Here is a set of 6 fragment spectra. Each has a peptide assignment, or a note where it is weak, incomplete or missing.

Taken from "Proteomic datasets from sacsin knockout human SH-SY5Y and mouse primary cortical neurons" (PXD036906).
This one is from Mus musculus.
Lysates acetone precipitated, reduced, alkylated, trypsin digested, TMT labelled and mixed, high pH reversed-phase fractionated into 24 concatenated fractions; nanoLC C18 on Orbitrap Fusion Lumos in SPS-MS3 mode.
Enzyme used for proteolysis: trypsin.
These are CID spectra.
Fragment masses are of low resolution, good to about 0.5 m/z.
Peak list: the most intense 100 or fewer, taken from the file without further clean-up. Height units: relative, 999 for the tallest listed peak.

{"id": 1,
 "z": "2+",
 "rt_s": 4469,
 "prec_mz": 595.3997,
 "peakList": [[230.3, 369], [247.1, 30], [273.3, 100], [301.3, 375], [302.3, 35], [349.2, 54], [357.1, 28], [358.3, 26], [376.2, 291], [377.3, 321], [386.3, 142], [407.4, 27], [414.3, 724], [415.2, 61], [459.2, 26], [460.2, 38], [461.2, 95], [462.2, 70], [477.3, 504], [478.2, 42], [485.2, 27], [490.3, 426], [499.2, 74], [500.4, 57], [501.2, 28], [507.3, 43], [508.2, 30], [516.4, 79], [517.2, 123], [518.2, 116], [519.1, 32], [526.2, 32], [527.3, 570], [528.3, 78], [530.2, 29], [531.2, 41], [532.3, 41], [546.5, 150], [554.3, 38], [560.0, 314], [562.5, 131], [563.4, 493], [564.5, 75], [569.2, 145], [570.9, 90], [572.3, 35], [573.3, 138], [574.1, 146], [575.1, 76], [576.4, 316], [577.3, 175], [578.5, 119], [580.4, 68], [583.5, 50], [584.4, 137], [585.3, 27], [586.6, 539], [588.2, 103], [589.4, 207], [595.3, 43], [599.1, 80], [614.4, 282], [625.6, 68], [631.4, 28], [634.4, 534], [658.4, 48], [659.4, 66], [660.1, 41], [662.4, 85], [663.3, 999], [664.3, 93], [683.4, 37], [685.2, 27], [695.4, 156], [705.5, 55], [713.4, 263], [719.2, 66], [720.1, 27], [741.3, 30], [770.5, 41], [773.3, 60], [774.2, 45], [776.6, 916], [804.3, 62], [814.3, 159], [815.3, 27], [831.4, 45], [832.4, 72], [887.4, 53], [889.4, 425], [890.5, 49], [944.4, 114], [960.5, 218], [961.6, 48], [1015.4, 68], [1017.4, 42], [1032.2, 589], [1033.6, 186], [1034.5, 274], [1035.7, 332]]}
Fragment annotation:
y1 +K[TMT6plex]	376.2
y2 +T	477.3
y3 +V	576.4
y4 +S	663.3
y5 +L	776.6
y6 +I	889.4
b1 +[TMT6plex]-A	301.3
b2 +I	414.3
b3 +L	527.3
b4 +S	614.4
b5 +V	713.4
y2-18	459.2
y2-17	460.2
b5-18	695.4
a1	273.3
a2	386.3
parent-18^2+	586.6
b2 isotope	415.2
y2 isotope	478.2
b3 isotope	528.3
y4 isotope	664.3
y6 isotope	890.5
Candidate: [TMT6plex]-AILSVTK[TMT6plex]
ID confidence: likely, 80%
Lower-ranked matches: [TMT6plex]-AIISVTK[TMT6plex], unlikely, 10%; [TMT6plex]-ALISVTK[TMT6plex], unlikely, 10%
The sequence fits with Ile and with Leu.

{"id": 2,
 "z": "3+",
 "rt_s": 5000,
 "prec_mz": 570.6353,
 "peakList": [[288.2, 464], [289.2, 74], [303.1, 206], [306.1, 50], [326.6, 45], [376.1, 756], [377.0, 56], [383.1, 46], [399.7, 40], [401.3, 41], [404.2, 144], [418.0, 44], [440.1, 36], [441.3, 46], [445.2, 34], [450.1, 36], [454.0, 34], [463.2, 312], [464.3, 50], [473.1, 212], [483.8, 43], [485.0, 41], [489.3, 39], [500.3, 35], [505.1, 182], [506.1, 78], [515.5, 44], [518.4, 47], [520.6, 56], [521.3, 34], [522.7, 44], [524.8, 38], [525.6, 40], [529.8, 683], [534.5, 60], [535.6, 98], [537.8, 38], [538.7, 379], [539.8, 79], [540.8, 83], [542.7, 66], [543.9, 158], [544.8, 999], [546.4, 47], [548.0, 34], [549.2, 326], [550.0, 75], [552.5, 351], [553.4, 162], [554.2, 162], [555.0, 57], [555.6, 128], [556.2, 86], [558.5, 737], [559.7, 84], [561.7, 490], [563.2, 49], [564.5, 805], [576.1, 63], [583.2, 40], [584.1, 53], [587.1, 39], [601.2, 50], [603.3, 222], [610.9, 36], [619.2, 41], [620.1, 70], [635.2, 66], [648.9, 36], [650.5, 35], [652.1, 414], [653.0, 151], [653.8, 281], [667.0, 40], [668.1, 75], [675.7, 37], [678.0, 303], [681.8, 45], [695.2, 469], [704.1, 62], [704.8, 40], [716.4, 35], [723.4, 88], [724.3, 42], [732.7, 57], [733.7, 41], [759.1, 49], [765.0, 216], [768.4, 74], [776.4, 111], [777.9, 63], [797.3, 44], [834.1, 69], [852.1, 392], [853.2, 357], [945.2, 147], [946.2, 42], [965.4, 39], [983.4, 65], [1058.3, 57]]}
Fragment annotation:
y3 +GAR	303.1
y4 +T	404.2
y5 +T	505.1
y6 +F	652.1
y7 +I	765.0
y11^2+	555.6
b3 +[TMT6plex]-IEE	601.2
b7	945.2
b7^2+	473.1
b8^2+ +I	529.8
b9^2+ +F	603.3
b10^2+ +T	653.8
b11-18^2+	695.2
parent-18^3+	564.5
y5 isotope	506.1
y6 isotope	653.0
b7 isotope	946.2
Candidate: [TMT6plex]-IEEGTGEIFTTGAR
ID confidence: probable, 90%

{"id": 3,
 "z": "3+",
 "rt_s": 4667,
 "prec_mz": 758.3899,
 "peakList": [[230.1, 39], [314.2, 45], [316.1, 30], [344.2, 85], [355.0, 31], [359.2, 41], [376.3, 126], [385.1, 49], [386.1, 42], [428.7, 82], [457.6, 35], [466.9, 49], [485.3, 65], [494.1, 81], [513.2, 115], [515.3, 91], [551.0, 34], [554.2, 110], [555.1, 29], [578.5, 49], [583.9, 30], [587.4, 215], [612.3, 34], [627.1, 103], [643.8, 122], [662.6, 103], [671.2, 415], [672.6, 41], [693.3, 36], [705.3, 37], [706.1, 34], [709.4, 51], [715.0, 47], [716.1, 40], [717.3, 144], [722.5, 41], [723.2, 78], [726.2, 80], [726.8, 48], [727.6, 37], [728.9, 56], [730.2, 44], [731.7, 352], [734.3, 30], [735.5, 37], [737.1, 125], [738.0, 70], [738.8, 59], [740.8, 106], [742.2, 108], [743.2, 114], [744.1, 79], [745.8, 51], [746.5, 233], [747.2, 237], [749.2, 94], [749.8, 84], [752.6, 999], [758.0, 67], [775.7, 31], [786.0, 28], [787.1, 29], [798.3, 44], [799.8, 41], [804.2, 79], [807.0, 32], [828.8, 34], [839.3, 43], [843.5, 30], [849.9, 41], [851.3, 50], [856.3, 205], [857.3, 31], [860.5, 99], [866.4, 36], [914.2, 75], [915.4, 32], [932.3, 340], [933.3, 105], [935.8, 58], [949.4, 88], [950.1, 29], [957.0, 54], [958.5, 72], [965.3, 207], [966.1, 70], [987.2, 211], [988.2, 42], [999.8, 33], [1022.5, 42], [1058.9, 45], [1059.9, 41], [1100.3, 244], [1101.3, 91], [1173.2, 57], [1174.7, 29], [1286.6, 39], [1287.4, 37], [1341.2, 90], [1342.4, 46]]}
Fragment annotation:
y1 +K[TMT6plex]	376.3
y2 +H	513.2
y3 +N	627.1
y4 +D	742.2
y5 +N	856.3
y5^2+	428.7
y6 +M	987.2
y6^2+	494.1
y7^2+ +W	587.4
y9 +PA	1341.2
y9^2+	671.2
y12^2+ +YSQ	860.5
y14^2+ +PI	965.3
b1 +[TMT6plex]-N	344.2
b3 +PI	554.2
b4 +Y	717.3
b5 +S	804.2
b6 +Q	932.3
b7^2+ +P	515.3
b8 +A	1100.3
b9 +W	1286.6
b9^2+	643.8
b14^2+	949.4
y10-18^2+	726.2
a1	316.1
parent-18^3+	752.6
b3 isotope	555.1
y5 isotope	857.3
b6 isotope	933.3
y6 isotope	988.2
b8 isotope	1101.3
b9 isotope	1287.4
y9 isotope	1342.4
Candidate: [TMT6plex]-NPIYSQPAWMNDNHK[TMT6plex]
ID confidence: confident, 99%

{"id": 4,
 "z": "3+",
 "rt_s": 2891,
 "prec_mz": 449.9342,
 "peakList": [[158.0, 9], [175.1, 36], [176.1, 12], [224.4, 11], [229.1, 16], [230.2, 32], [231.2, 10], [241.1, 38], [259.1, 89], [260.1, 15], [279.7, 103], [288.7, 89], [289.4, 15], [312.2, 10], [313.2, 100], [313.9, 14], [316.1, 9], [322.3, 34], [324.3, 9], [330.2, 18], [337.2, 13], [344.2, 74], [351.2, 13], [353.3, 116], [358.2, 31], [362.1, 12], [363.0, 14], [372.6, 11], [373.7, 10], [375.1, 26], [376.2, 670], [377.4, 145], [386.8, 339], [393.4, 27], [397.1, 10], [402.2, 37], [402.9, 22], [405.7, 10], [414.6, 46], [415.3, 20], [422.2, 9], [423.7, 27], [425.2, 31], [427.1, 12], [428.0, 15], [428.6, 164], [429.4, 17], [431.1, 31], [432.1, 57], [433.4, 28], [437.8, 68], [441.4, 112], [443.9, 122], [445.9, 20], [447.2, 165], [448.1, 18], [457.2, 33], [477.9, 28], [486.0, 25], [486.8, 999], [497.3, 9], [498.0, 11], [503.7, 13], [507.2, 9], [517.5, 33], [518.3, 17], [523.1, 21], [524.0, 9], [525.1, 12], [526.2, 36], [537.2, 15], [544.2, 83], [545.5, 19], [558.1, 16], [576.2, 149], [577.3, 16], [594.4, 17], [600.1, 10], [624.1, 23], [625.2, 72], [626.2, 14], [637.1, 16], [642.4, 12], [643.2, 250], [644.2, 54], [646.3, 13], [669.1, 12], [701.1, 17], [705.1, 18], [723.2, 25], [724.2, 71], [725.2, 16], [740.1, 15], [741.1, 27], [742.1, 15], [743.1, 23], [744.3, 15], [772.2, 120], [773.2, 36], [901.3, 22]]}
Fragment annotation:
y1 +K[TMT6plex]	376.2
y2 +A	447.2
y3 +E	576.2
y3^2+	288.7
y4^2+ +E	353.3
b2 +[TMT6plex]-QV	457.2
b3 +S	544.2
b4 +V	643.2
b5^2+ +E	386.8
b6 +E	901.3
b7^2+ +A	486.8
b3-18	526.2
b4-18^2+	313.2
parent-18^3+	443.9
y2 isotope	448.1
y3 isotope	577.3
b4 isotope	644.2
Candidate: [TMT6plex]-QVSVEEAK[TMT6plex]
ID confidence: confident, 99%

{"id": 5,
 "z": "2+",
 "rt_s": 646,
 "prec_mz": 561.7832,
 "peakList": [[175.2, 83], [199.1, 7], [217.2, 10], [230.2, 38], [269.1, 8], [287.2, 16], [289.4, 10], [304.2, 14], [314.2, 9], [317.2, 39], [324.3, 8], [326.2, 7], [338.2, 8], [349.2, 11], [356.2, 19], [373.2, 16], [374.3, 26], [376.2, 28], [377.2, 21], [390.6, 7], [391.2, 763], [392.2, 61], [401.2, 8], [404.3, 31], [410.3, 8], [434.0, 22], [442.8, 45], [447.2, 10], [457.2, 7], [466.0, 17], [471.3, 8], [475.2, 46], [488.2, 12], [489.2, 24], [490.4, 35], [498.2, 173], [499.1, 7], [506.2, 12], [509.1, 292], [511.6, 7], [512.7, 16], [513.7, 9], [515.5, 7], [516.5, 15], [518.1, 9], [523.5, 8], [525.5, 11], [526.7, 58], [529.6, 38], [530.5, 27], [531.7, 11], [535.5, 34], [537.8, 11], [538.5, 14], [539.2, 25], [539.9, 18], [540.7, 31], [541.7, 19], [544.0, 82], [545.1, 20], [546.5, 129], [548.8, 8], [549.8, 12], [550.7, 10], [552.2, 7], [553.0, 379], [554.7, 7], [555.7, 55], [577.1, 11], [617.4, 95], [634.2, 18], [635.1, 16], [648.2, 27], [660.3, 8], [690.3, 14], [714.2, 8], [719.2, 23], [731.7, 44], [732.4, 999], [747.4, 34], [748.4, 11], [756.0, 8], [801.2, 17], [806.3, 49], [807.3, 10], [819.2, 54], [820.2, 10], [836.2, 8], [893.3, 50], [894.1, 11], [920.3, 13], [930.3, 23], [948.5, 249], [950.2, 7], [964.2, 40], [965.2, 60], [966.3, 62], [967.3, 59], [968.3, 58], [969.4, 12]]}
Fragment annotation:
y1 +R	175.2
y3 +SE	391.2
y8	806.3
b1 +[TMT6plex]-S	317.2
b2 +S	404.3
b3 +A	475.2
b4 +A	546.5
b5 +A	617.4
b6 +D	732.4
b8 +SE	948.5
y3-17	374.3
y4-17	489.2
a2	376.2
parent-18^2+	553.0
y3 isotope	392.2
y8 isotope	807.3
Candidate: [TMT6plex]-SSAAADSER
ID confidence: confident, 99%

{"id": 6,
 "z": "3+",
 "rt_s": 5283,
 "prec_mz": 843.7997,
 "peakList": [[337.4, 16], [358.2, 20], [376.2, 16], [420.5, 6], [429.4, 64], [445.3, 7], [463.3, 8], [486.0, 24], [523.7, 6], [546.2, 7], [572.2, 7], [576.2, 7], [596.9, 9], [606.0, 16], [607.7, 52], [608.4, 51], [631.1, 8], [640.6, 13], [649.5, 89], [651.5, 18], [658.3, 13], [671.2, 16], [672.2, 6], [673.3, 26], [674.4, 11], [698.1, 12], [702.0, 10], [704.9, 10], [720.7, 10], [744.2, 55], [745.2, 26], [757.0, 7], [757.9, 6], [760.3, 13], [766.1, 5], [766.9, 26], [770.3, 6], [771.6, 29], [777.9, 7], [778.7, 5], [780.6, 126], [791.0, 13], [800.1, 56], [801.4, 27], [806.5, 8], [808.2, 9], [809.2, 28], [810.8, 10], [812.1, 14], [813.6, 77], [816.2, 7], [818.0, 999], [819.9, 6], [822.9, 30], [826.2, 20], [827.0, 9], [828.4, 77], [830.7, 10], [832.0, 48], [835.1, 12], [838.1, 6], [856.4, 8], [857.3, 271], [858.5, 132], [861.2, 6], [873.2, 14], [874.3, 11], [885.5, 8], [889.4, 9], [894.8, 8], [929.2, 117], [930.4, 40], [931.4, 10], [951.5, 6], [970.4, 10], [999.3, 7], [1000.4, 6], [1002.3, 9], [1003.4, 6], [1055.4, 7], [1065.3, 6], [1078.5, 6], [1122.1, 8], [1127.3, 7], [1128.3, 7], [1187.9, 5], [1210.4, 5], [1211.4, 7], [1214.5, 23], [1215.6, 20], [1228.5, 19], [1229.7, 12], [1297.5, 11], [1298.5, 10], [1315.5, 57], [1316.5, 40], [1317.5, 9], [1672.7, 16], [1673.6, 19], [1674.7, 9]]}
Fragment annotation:
y4	673.3
y6 +PS	857.3
y9 +PFL	1214.5
y9^2+	607.7
b11	1315.5
b13^2+ +PF	780.6
y1-18	358.2
b11-18^2+	649.5
b7 or b16^2+	929.2
y4 isotope	674.4
y6 isotope	858.5
y9 isotope	1215.6
b11 isotope	1316.5
Candidate: [TMT6plex]-DGGLVEEPTTSPFLPSPSLK[TMT6plex]
ID confidence: confident, 99%